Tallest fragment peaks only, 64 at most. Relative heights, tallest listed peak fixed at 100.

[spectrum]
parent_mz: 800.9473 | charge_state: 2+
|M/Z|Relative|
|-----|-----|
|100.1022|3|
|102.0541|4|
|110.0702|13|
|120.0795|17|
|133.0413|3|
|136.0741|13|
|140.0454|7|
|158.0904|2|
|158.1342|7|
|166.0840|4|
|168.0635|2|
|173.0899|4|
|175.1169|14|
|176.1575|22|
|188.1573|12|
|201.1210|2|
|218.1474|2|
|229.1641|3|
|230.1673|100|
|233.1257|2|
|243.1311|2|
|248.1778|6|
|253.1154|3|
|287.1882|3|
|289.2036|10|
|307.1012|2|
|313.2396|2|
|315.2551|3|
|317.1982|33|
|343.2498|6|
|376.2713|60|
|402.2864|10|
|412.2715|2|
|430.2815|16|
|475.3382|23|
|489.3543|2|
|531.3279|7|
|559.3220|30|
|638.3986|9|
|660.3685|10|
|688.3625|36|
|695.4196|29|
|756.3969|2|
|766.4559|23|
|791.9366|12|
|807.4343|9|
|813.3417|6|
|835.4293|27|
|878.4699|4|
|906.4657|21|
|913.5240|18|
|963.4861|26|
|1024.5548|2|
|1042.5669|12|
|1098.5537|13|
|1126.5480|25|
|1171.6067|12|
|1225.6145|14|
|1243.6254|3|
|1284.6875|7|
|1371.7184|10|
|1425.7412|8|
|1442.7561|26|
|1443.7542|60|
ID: (tmt)-SLEEFAGYVK(tmt)
Confidence in the match: 99%
Mods: a TMT 6/10/11-plex tag on the N-terminus and a TMT 6/10/11-plex tag on K10
Elemental formula: C69[13C]8H119N13[15N]2O21
Matched intensity: 72%
Bond coverage: 9 of 9
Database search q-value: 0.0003
Fragment annotation:
- Imm-E, 102.0541
- Imm-F, 120.0795
- Imm-Y, 136.0741
- tag ion, 230.1673
- internal LE, 243.1311
- a1, 289.2036
- b1, 317.1982
- y1, 376.2713
- a2, 402.2864
- b2-H2O, 412.2715
- b2, 430.2815
- y2, 475.3382
- a3, 531.3279
- b3, 559.3220
- y3, 638.3986
- a4, 660.3685
- b4, 688.3625
- y4, 695.4196
- y5, 766.4559
- parent-H2O++, 791.9366
- a5, 807.4343
- b5, 835.4293
- a6, 878.4699
- b6, 906.4657
- y6, 913.5240
- b7, 963.4861
- y7-H2O, 1024.5548
- y7, 1042.5669
- a8, 1098.5537
- b8, 1126.5480
- y8, 1171.6067
- b9, 1225.6145
- y9, 1284.6875

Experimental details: Sample origin: Nematostella vectensis. Conditions of this sample: material: decellularized mesoglea (extracellular matrix). The peptides result from digestion with trypsin. The experiment used Q Exactive as its mass spectrometer.